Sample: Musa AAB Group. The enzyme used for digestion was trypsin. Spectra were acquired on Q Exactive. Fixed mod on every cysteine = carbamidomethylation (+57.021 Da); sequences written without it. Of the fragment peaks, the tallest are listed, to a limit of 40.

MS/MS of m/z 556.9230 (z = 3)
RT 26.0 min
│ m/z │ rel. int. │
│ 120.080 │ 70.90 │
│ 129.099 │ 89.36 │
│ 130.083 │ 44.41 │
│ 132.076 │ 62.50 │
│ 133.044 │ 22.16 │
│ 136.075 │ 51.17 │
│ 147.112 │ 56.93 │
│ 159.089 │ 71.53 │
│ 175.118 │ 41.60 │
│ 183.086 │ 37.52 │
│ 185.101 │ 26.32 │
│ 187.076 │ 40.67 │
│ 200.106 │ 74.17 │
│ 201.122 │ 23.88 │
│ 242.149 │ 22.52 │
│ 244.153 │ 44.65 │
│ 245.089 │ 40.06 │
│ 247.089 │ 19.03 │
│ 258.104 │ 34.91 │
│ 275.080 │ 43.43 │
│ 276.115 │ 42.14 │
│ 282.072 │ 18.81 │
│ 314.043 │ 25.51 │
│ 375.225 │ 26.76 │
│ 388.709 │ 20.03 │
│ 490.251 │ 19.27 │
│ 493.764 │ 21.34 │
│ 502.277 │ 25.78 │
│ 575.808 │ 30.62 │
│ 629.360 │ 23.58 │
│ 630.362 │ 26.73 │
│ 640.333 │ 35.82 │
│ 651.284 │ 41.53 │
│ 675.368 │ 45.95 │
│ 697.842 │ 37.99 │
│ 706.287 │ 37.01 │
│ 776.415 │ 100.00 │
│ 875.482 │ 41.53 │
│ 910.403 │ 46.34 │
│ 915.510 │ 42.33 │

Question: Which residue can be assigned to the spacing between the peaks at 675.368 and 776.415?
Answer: A gap of 101.047 fits threonine (T), residue mass 101.048.

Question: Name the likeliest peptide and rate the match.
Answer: {"NCDEFQVTGKDVEK": "firm, 99%"}

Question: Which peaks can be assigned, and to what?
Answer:
ion	m/z
imm F	120.08
imm C(cam)	133.04
y1	147.11
a2	247.09
b2	275.08
y3	375.23
y7++	388.71
y4	490.25
y9-NH3++	493.76
y9++	502.28
y10++	575.81
y11++	640.33
y6	675.37
y12++	697.84
y7	776.42
y8	875.48

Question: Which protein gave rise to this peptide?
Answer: Aconitate hydratase (GSMUA_24310.1, A0A804L2X0, Musa acuminata), residues 139 to 152 (not unique: other genes encoding it, 3).